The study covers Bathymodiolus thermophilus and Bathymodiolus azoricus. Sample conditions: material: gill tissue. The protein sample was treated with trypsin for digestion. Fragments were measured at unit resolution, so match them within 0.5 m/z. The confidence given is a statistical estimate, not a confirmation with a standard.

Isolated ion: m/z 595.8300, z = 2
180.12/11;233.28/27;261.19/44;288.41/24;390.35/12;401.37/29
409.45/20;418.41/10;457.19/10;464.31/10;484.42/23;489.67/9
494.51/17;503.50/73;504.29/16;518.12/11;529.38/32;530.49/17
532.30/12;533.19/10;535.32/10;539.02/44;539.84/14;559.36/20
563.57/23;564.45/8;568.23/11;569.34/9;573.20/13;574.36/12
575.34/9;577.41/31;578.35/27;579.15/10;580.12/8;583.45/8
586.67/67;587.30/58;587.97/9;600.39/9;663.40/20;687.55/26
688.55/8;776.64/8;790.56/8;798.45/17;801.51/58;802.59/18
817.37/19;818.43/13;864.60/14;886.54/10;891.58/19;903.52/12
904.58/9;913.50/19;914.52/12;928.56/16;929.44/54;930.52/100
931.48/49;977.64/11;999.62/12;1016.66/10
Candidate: LFENSAQILR (99%)
Mods: none; Elemental formula: C53H87N15O16; Calculated mass: 1189.6455 Da; Mass error: -0.1 ppm; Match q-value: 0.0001; Neutral mass: 1189.645 Da; Residues the ladder does not order: L1-F2
Interpreted peaks: 233.28 a2; 261.19 b2; 390.35 b3; 401.37 y3; 504.29 b4; 529.38 y4; 583.45 y5-NH3; 586.67 parent-H2O^2+; 600.39 y5; 687.55 y6; 688.55 y6 iso1; 790.56 b7; 801.51 y7; 802.59 y7 iso1; 903.52 b8; 913.50 y8-NH3; 914.52 y8-NH3 iso1; 930.52 y8; 931.48 y8 iso1; 1016.66 b9